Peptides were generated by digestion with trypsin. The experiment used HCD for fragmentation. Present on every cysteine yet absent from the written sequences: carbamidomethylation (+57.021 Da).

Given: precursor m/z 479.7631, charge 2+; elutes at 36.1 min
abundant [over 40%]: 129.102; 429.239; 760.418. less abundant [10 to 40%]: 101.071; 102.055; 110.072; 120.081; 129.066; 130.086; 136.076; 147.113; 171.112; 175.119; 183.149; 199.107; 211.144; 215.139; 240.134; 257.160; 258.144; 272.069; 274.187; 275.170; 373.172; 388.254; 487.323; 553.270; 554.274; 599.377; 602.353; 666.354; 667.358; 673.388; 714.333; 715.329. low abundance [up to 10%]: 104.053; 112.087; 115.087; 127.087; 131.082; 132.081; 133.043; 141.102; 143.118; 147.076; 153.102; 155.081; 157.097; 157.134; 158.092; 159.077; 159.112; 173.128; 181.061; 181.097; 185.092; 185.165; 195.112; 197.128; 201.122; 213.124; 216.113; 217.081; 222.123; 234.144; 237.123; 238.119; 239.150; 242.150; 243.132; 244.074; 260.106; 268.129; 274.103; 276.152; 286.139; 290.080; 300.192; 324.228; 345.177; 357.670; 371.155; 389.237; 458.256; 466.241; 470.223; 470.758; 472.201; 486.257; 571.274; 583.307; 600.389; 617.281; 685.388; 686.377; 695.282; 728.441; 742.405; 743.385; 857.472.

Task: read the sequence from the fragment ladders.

Precursor m/z 479.7631 at 2+ works out to 957.512 Da neutral mass.

From a start of water plus a proton (19.018), the y ions read from the C-terminal end:
y1 147.113: +128.095 = K
y2 275.170: +128.057 = Q
y3 388.254: +113.084 = L/I
y4 487.323: +99.069 = V
y5 602.353: +115.030 = D
y6 673.388: +71.035 = A
y7 760.418: +87.030 = S
y8 857.472: +97.054 = P
What remains between the final y ion and the whole peptide (MH+)? 101.05 = T

b ladder from the N-terminus, baseline proton = 1.007:
b2 199.107: +198.100 = possibly P + T
b3 286.139: +87.032 = S
b(n) 472.201: +186.062 = possibly W, or A + D, or E + G
b(n) 571.274: +99.073 = V
Spacing between the final b ion and MH+ minus water: 369.23 = a gap (residues unknown)

Sequence matched: TPSADVIQK (theoretical mass 957.513 Da). Caveat: nothing in these steps tells L from I.

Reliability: confident
Peak labels: 101.071 -> imm Q; 129.102 -> y1-H2O; 130.086 -> y1-NH3; 147.113 -> y1; 171.112 -> a2; 181.097 -> b2-H2O; 199.107 -> b2; 257.160 -> y2-H2O; 258.144 -> a3; 268.129 -> b3-H2O; 274.103 -> internal SAD; 275.170 -> y2; 286.139 -> b3; 371.155 -> internal PSAD; 373.172 -> internal SADV; 388.254 -> y3; 429.239 -> y8++; 470.223 -> internal PSADV; 470.758 -> parent-H2O++; 472.201 -> b5; 487.323 -> y4; 571.274 -> b6; 583.307 -> internal PSADVI; 602.353 -> y5; 673.388 -> y6; 742.405 -> y7-H2O; 743.385 -> y7-NH3; 760.418 -> y7; 857.472 -> y8